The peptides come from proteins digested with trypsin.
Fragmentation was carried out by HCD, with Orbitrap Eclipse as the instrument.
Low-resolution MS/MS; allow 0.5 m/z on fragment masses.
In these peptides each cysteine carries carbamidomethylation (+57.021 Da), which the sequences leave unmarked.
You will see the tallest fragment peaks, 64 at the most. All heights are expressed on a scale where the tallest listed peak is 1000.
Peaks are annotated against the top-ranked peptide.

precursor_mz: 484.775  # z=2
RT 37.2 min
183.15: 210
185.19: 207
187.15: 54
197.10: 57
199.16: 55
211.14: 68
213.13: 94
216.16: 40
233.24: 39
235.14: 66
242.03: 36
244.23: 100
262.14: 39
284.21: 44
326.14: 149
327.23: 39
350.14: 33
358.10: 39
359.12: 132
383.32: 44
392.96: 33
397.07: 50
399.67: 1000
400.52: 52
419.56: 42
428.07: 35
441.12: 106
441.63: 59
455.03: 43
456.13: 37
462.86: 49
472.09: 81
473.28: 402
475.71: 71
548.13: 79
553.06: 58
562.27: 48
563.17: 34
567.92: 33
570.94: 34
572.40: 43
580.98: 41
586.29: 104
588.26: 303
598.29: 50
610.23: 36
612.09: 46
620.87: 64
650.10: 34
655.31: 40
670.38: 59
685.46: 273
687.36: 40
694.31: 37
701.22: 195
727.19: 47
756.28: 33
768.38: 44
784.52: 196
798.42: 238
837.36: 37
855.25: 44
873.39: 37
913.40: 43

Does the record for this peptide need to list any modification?
Modifications to report: none.

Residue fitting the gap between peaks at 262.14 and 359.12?
The gap equals 96.98 and corresponds to proline (P), which has a residue mass of 97.05.

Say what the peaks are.
262.14 (y2), 359.12 (y3), 472.09 (y4), 586.29 (y5), 685.46 (y6), 784.52 (y7), 441.12 (y8^2), 185.19 (b2), 284.21 (b3), 383.32 (b4), 610.23 (b6), 244.23 (y2-H2O)

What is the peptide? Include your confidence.
SPVVNLPDK
Certainty: 0.99

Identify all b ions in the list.
b2, b3, b4 and b6.